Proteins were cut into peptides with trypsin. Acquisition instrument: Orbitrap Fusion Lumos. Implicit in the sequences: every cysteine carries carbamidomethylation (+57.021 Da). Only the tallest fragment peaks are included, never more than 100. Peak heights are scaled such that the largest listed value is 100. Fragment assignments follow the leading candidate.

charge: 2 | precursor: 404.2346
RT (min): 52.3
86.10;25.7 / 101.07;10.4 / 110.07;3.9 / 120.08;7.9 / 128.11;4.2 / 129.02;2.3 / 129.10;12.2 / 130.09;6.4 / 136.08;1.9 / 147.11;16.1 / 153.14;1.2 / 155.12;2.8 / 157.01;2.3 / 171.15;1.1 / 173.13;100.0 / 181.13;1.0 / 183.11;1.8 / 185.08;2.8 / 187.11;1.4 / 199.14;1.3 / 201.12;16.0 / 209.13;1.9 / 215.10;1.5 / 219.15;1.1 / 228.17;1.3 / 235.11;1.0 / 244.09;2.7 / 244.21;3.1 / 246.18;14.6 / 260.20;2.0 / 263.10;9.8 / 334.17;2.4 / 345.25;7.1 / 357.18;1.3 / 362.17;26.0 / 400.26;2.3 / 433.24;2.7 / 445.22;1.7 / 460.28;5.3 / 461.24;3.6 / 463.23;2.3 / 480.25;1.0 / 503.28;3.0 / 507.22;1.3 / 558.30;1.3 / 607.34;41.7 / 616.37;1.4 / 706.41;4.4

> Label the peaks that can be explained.
147.11: y(1) +K, 246.18: y(2) +V, 345.25: y(3) +V, 460.28: y(4) +D, 607.34: y(5) +F, 706.41: y(6) +V, 201.12: b(2) +TV, 129.10: y(1)-H2O, 130.09: y(1)-NH3, 228.17: y(2)-H2O, 183.11: b(2)-H2O, 173.13: a(2), 171.15: internal VV-CO, 187.11: internal DV-CO, 199.14: internal VV, 215.10: internal DV, 235.11: internal FD-CO, 263.10: internal FD, 362.17: internal VFD, 461.24: internal VFDV, 120.08: imm F

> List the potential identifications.
TVFDVVK [confident, 99%]

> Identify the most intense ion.
m/z: 173.13 | Ion: a(2) | Description: the first 2 residues (TV), charge 1+, minus CO

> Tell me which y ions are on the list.
y1, y2, y3, y4, y5 and y6.

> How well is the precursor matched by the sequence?
The m/z should be 404.2342 in theory, so the error is +1.0 ppm.

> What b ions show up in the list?
b2.